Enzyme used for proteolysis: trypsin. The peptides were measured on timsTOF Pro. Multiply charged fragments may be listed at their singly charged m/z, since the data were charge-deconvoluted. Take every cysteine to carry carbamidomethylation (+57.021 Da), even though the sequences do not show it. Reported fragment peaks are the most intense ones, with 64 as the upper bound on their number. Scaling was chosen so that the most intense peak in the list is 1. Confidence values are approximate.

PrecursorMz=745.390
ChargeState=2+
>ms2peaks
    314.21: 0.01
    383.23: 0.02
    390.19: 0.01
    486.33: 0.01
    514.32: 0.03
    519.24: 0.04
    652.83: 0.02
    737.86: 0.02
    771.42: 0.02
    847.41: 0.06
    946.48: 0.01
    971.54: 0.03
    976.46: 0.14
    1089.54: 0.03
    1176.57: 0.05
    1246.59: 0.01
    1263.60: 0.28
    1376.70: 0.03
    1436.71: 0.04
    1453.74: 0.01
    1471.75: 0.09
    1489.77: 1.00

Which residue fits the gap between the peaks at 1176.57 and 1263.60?
Measured gap 87.03 versus residue mass 87.03: a match to serine (S).

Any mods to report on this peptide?
Modified: yes (lactylation on K8).

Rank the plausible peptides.
IISSIEQK[Lactyl]EENK
Confidence: 90%
Lower-ranked matches: none found

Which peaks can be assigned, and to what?
1489.77  prec
1263.60  y10
976.46  y7
847.41  y6
1176.57  y9
519.24  y4
971.54  b8
1376.70  y11
1089.54  y8
514.32  b5
771.42  b7
383.23  b4-H2O
390.19  y3
486.33  a5
1246.59  y10-NH3
314.21  b3

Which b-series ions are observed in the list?
b3, b5, b7 and b8.

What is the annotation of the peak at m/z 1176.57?
m/z 1176.57 is due to y9, that is, the last 9 residues (SIEQKEENK), charge 1+.

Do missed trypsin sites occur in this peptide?
It has none.

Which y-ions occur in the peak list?
y3, y4, y6, y7, y8, y9, y10 and y11.